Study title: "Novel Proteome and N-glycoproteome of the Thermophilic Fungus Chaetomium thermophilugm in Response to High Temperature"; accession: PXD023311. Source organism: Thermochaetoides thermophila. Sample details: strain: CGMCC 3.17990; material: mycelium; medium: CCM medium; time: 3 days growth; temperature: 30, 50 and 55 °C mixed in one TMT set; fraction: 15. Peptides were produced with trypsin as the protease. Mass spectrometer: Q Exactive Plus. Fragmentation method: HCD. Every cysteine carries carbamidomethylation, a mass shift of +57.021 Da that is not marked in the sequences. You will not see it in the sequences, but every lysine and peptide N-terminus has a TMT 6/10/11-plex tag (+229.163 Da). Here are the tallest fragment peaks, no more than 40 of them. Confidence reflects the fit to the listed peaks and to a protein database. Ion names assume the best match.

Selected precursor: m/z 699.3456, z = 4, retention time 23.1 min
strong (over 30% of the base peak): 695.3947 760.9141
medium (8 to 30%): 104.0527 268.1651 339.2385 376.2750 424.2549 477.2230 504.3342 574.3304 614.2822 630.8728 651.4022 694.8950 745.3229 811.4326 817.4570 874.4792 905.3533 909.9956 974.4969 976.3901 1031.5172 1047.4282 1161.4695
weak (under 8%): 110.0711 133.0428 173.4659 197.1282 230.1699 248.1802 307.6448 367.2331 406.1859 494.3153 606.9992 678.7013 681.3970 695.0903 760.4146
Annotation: 406.1859 is y3 +ACR, 477.2230 is y4 +A, 614.2822 is y5 +H, 307.6448 is y5++, 745.3229 is y6 +M, 905.3533 is y7 +C, 976.3901 is y8 +A, 1047.4282 is y9 +A, 1161.4695 is y10 +N, 494.3153 is b5++, 574.3304 is b6++ +C, 630.8728 is b7++ +L, 695.3947 is b8++ +E, 760.9141 is b9++ +M, 817.4570 is b10++ +L, 874.4792 is b11++ +N, 909.9956 is b12++ +A, 695.0903 is parent-NH3++++, 104.0527 is M immonium, 110.0711 is H immonium, 133.0428 is C(cam) immonium, 230.1699 is tag ion
Call: KVETACLEMLNAACMHAACR
Conf.: secure, 99%
Formula: C109[13C]8H198N32[15N]2O34S5 | Calculated monoisotopic mass: 2793.3622 Da | Precursor mass error: -3.2 ppm | Share of listed intensity explained: 65% | Protein: UNC-45/Cro1/She4 central domain-containing protein (CTHT_0004450, G0RXV7) | Observed mass: 2793.353 Da | Stretches of unproven order: K1-A5, A18-R20